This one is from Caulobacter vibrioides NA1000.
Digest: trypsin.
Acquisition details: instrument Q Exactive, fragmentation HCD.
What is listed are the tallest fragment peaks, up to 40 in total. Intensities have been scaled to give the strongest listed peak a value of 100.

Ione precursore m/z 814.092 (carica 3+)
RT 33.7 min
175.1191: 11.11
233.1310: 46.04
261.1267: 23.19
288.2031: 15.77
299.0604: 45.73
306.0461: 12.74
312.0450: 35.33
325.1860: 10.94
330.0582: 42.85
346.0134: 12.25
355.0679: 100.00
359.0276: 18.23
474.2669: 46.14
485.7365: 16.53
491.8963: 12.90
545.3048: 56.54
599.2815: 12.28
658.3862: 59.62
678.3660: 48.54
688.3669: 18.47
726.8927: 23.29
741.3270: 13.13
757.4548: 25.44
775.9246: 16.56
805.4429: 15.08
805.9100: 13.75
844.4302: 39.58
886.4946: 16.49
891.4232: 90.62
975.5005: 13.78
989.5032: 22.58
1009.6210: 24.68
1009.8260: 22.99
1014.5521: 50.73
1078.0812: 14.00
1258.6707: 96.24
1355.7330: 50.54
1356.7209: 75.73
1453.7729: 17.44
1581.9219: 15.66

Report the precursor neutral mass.
2439.254 Da, which is the difference m/z − 1.00728 multiplied by 3.

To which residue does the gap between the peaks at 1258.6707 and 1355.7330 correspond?
The difference is 97.0623, which corresponds to proline (P), residue mass 97.0528.

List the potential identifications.
M[Oxidation]LPITFDGPPPPFGAEVLAGELR
Est. probability: 0.99

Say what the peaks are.
y12 at 1258.6707, b8 at 891.4232, y6 at 658.3862, y5 at 545.3048, y10 at 1014.5521, y13 at 1355.7330, y13^2+ at 678.3660, y4 at 474.2669, a2 at 233.1310, y7 at 757.4548, y14^2+ at 726.8927, b2 at 261.1267, y8 at 886.4946, y2 at 288.2031, internal PPFGAE at 599.2815, y1 at 175.1191

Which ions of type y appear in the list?
y1, y2, y4, y5, y6, y7, y8, y10, y12, y13 and y14.